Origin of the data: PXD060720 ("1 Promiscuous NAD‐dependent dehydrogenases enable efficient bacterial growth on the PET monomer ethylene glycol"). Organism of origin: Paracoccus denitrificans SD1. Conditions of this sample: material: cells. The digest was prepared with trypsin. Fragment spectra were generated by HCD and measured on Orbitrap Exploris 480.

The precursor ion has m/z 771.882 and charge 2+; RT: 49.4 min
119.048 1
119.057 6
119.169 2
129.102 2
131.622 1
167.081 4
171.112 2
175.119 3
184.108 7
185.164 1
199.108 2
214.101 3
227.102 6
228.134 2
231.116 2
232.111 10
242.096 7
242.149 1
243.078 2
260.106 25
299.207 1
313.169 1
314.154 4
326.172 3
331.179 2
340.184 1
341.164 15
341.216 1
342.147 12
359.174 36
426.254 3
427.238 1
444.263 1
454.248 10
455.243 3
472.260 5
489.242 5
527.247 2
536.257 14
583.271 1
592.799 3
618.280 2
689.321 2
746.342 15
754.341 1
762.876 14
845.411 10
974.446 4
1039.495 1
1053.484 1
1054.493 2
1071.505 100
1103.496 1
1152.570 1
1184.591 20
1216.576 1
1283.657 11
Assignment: QMVLPEVGAEGQER (high)
Molecular formula: C64H107N19O23S; Calculated monoisotopic mass: 1541.7508 Da; Matched intensity: 87%; Bond coverage: 10 of 13; Protein: UBA/THIF-type NAD/FAD binding protein (Pden_0037, A1AY10); Species: Paracoccus denitrificans; Precursor neutral mass: 1541.749 Da; Residues the ladder does not order: Q1-M2, G11-E13
Explained peaks: 175.119 y1, 489.242 y4, 618.280 y5, 689.321 y6, 746.342 y7, 845.411 y8, 974.446 y9, 1071.505 y10, 536.257 y10++, 1184.591 y11, 592.799 y11++, 1283.657 y12, 260.106 b2, 359.174 b3, 472.260 b4, 527.247 y10-H2O++, 242.096 b2-H2O, 243.078 b2-NH3, 341.164 b3-H2O, 342.147 b3-NH3, 454.248 b4-H2O, 232.111 a2, 331.179 a3, 444.263 a4, 762.876 p-H2O++, 199.108 internal-PE-CO, 227.102 internal-PE, 228.134 internal-VGA, 231.116 internal-MV, 326.172 internal-PEV, 340.184 internal-LPE, 583.271 internal-PEVGAE